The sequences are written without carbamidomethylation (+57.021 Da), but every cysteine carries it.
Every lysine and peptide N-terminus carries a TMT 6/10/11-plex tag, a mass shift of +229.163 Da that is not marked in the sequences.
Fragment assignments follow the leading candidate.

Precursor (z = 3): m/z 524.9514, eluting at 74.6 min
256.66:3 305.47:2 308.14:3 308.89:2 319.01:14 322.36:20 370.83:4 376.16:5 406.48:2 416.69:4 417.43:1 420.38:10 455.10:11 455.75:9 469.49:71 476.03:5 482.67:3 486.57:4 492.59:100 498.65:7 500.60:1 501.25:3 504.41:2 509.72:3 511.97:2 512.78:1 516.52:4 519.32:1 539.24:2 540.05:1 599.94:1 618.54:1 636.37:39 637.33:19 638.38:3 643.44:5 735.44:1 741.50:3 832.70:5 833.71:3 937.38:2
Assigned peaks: 376.16 y1, 539.24 y2, 636.37 y3, 319.01 y3^2, 832.70 y5, 416.69 y5^2, 482.67 y6^2, 741.50 b4, 937.38 b6, 469.49 b6^2, 256.66 b3-H3PO4^2, 643.44 b4-H3PO4, 322.36 b4-H3PO4^2, 370.83 b5-H3PO4^2, 492.59 prec-H3PO4^3, 540.05 y2 iso1, 637.33 y3 iso1, 833.71 y5 iso1
Peptide: RGS[+79.9663]MPVPYK
Conf.: 99%
PTMs: phosphorylation on S3; Theoretical neutral mass: 1571.8301 Da; Precursor error: +1.5 ppm; Bond coverage: 5 of 8; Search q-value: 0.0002; Species: Mus musculus; Order not fixed by the main ion series: R1-S3, P5-V6

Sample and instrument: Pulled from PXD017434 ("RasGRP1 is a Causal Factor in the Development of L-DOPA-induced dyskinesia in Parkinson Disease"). The origin of the sample is Mus musculus. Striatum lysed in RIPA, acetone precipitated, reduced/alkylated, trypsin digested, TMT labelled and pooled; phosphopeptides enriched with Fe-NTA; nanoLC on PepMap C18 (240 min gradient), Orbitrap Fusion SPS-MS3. Sample details: material: striatum; treatment: L-DOPA; extract: phosphopeptide enrichment (Fe-NTA). The sample was digested using trypsin. Instrument and fragmentation method: Orbitrap Fusion, CID. Fragment m/z values are accurate only to about 0.5.